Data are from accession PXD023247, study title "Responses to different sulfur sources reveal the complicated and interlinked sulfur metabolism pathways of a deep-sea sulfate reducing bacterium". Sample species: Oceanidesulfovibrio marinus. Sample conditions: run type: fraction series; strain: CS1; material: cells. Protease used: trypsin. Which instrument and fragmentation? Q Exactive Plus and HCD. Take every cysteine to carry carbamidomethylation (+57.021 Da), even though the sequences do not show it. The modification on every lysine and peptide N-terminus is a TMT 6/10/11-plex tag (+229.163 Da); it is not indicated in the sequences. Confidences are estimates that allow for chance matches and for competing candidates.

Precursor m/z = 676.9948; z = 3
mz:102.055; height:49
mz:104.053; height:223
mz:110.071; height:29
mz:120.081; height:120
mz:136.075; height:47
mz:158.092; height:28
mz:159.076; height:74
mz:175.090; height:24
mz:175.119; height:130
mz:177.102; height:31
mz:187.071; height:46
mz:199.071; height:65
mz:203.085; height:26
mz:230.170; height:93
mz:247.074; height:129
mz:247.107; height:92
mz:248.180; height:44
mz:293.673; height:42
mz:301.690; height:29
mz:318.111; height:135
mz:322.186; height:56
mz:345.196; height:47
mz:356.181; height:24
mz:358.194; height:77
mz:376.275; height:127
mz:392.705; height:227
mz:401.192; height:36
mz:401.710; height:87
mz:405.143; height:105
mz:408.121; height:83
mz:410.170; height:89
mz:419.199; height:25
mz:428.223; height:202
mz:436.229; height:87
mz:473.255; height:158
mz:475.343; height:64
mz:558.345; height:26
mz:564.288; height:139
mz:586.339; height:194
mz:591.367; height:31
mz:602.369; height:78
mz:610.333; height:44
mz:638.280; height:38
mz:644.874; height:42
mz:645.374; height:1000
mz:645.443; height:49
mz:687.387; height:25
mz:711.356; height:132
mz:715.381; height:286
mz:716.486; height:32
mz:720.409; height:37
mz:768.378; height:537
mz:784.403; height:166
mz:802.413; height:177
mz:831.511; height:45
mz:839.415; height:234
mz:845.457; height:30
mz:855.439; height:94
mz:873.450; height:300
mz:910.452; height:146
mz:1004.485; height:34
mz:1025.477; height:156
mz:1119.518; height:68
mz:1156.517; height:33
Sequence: DQLESAMDAAGFQNFR 0.99
Mods: only the fixed ones
Molecular formula: C84[13C]4H134N23[15N]O29S
Theoretical neutral mass: 2027.9574 Da
Mass error: +2.6 ppm
Intensity explained: 61%
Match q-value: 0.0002
From protein: Methyltransferase (E8L03_11155, A0ABX6NI92)
Precursor neutral mass: 2027.963 Da
Residues the ladder does not order: none
Assigned peaks:
| m/z | ion |
|---|---|
| 102.055 | E immonium |
| 104.053 | M immonium |
| 120.081 | F immonium |
| 158.092 | y1-NH3 |
| 159.076 | SA internal |
| 175.090 | AM-CO internal |
| 175.119 | y1 |
| 187.071 | DA internal |
| 203.085 | AM internal |
| 230.170 | intact tag |
| 247.074 | MD internal |
| 318.111 | AMD internal |
| 322.186 | y2 |
| 345.196 | b1 |
| 356.181 | y5++ |
| 405.143 | SAMD internal |
| 419.199 | y3-NH3 |
| 436.229 | y3 |
| 473.255 | b2 |
| 558.345 | a3 |
| 564.288 | y4 |
| 586.339 | b3 |
| 687.387 | a4 |
| 711.356 | y5 |
| 715.381 | b4 |
| 768.378 | y6 |
| 784.403 | b5-H2O |
| 802.413 | b5 |
| 839.415 | y7 |
| 845.457 | a6 |
| 855.439 | b6-H2O |
| 873.450 | b6 |
| 910.452 | y8 |
| 1004.485 | b7 |
| 1025.477 | y9 |
| 1119.518 | b8 |
| 1156.517 | y10 |